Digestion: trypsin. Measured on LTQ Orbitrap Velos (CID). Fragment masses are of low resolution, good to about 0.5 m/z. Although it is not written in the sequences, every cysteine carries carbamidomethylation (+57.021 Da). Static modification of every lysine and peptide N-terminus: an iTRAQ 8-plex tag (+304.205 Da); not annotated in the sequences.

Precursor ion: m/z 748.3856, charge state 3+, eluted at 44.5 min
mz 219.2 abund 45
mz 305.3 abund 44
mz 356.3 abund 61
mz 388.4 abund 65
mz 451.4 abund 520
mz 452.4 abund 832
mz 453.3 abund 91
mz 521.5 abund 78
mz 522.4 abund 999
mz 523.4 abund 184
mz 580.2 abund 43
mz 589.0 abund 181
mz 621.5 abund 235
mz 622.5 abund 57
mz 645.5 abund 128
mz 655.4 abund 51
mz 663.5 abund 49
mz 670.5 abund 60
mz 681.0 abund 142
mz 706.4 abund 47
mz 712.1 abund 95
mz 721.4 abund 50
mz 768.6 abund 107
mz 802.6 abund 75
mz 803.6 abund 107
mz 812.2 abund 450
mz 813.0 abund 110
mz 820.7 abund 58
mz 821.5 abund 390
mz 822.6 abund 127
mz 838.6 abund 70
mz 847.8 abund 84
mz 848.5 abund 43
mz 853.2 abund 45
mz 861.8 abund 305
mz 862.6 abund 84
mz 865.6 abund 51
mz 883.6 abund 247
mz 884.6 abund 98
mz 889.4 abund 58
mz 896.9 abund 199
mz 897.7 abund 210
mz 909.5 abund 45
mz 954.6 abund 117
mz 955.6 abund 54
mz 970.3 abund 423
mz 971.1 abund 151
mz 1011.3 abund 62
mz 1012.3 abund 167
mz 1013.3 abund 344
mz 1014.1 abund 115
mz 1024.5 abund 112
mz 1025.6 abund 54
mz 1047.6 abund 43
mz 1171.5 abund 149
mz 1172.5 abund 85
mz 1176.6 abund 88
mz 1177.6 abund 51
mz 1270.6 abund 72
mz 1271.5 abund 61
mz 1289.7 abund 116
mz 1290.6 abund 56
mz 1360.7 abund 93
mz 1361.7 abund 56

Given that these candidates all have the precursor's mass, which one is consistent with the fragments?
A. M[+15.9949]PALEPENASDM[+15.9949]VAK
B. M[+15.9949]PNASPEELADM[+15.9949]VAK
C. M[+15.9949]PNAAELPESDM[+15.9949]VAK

Choice B (M[+15.9949]PNASPEELADM[+15.9949]VAK). The matched b and y ions number 13 for A, 16 for B and 13 for C.

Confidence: very high, 99%
Fragment ions: y1 451.4 | y2 522.4 | y3 621.5 | y4 768.6 | y5 883.6 | y6 954.6 | y10(2+) 712.1 | y13(2+) 847.8 | b1 452.4 | b5 821.5 | b7 1047.6 | b8 1176.6 | b8(2+) 589.0 | b9 1289.7 | b10 1360.7 | b10(2+) 681.0 | b12(2+) 812.2 | b13(2+) 861.8 | y5-H2O 865.6 | a2 521.5 | b9(2+) or b3-H2O 645.5 | y14(2+) or b14(2+) 896.9 | b1+i 453.3 | y2+i 523.4 | y3+i 622.5 | b5+i 822.6 | y5+i 884.6 | y6+i 955.6 | b8+i 1177.6 | b9+i 1290.6 | b10+i 1361.7